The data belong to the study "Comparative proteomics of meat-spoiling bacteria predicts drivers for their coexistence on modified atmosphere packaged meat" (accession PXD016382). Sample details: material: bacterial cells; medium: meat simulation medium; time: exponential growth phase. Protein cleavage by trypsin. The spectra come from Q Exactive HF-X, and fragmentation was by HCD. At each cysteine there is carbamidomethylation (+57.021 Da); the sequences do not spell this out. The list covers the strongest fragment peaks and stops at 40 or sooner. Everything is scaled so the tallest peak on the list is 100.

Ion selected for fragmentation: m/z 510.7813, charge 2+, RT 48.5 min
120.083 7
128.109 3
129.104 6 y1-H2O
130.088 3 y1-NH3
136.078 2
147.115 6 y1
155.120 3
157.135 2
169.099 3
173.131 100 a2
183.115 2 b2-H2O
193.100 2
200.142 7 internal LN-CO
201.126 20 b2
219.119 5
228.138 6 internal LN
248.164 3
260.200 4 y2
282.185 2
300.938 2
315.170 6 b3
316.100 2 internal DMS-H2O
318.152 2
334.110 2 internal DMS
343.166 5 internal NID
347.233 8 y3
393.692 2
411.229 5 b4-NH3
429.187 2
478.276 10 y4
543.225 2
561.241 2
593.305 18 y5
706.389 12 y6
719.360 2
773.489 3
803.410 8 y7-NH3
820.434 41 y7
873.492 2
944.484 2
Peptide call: SLNIDMSLK
Probability correct: 99%
Next best: none close
PTMs: none
Monoisotopic mass: 1019.5321 Da
Precursor mass error: +15.6 ppm
Bond coverage: 7 of 8
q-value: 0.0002
Protein match: Aldehyde-alcohol dehydrogenase (adhE, A0AAW9JXB7)
Taxon: Carnobacterium maltaromaticum
Precursor neutral mass: 1019.548 Da
Residues the ladder does not order: S1-L2